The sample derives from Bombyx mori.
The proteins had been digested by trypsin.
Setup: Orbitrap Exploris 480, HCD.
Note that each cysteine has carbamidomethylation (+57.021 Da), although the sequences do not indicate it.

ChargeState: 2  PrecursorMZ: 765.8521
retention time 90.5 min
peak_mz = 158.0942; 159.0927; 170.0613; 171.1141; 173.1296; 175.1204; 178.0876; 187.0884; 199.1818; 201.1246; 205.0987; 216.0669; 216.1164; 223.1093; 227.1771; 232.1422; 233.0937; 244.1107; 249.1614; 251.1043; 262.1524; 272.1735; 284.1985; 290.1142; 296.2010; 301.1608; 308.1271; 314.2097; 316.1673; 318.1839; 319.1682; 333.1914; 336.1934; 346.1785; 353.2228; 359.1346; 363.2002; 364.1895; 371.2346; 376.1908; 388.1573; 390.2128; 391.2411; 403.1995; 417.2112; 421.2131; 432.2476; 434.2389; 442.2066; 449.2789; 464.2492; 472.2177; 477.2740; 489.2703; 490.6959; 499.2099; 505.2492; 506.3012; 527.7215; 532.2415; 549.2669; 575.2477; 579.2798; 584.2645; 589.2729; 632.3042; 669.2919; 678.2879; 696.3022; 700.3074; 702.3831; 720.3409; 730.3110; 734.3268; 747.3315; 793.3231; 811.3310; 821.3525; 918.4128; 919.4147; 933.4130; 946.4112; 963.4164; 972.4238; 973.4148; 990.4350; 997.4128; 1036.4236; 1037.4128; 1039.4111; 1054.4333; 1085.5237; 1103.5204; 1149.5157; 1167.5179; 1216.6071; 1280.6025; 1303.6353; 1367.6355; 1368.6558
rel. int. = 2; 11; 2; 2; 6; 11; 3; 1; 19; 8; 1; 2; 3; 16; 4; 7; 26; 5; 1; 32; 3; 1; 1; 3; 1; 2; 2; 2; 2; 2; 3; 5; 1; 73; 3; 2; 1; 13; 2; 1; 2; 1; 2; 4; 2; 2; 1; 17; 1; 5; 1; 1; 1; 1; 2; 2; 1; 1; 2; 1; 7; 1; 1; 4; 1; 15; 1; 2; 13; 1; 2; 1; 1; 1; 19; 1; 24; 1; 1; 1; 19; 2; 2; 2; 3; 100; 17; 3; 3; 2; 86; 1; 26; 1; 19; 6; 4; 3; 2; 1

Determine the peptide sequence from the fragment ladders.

The precursor at m/z 765.8521 with charge 2+ has a neutral mass of 1529.690 Da.

y series, reading in from the C-terminus, initial value water plus a proton (19.018):
y1 175.1204: +156.1026 = R
y2 232.1422: +57.0218 = G
y3 333.1914: +101.0492 = T
y4 434.2389: +101.0475 = T
y5 549.2669: +115.0280 = D
y6 696.3022: +147.0353 = M(+15.99)
y7 811.3310: +115.0288 = D
y8 997.4128: +186.0818 = W
y9 1054.4333: +57.0205 = G
y10 1167.5179: +113.0846 = L/I
y11 1280.6025: +113.0846 = L/I
y12 1367.6355: +87.0330 = S
Beyond the last y ion, up to the whole peptide (MH+): 163.06 = Y

From a start of one proton (1.007), the b ions read from the N-terminal end:
b2 251.1043: +250.0970 = a gap that may be S + Y (this step gives no order)
b3 364.1895: +113.0852 = L/I
b4 477.2740: +113.0845 = L/I

The sequence assigned to this spectrum is YSLIGWDM[Oxidation]DTTGR, and its computed mass is 1529.682 Da. Note that the steps do not separate L from I.

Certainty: firm, 99%
Interpreted peaks: y1-NH3 (158.0942), W immonium (159.0927), internal IG (171.1141), internal SL-CO (173.1296), y1 (175.1204), internal LI-CO (199.1818), internal SL (201.1246), internal GW-CO (216.1164), a2 (223.1093), internal LI (227.1771), y2 (232.1422), b2-H2O (233.0937), internal GW (244.1107), b2 (251.1043), internal LIG (284.1985), internal SLI-H2O (296.2010), internal SLI (314.2097), y3-NH3 (316.1673), y3 (333.1914), a3 (336.1934), b3-H2O (346.1785), internal GWD (359.1346), b3 (364.1895), internal SLIG (371.2346), y4-NH3 (417.2112), y4 (434.2389), a4 (449.2789), b4 (477.2740), y8-NH3²⁺ (490.6959), y8²⁺ (499.2099), y9²⁺ (527.7215), y5-NH3 (532.2415), y5 (549.2669), y10²⁺ (584.2645), y6-CH4SO (632.3042), y6-H2O (678.2879), y6 (696.3022), y7-CH4SO (747.3315), y7-H2O (793.3231), y7 (811.3310), y8-CH4SO (933.4130), y9-CH4SO (990.4350), y8 (997.4128), y9-H2O (1036.4236), y9-NH3 (1037.4128), y9 (1054.4333), y10-CH4SO (1103.5204), y10-H2O (1149.5157), y10 (1167.5179), y11-CH4SO (1216.6071), y11 (1280.6025), y12-CH4SO (1303.6353), y12 (1367.6355)